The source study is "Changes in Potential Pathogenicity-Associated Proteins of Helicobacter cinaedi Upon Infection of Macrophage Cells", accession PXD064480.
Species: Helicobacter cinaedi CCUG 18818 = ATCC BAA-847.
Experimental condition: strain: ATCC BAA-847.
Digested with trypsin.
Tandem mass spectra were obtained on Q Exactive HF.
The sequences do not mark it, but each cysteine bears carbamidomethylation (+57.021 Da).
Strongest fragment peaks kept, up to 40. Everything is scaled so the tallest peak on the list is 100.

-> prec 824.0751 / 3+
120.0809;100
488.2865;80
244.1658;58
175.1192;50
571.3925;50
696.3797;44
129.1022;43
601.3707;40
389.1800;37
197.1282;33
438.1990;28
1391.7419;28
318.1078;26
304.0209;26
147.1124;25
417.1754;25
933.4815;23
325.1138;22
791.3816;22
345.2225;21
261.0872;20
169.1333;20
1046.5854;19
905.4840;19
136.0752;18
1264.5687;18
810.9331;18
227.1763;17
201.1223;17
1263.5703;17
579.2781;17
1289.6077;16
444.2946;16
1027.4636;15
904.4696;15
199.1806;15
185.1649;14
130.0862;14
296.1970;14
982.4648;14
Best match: FN(deam)SSGINEAGTPPPRPMDIPPFK
Confidence in the match: 30%
Lower-ranked matches: FNSSGIN(deam)EAGTPPPRPMDIPPFK, 10%
Localization is not certain.
Ions assigned, taking the likeliest candidate: 147.11 y1+ | 488.29 y4+ | 601.37 y5+ | 1391.74 y12+ | 696.38 y12++ | 810.93 y15++ | 129.10 y1-H2O+ | 130.09 y1-NH3+ | 120.08 Imm-F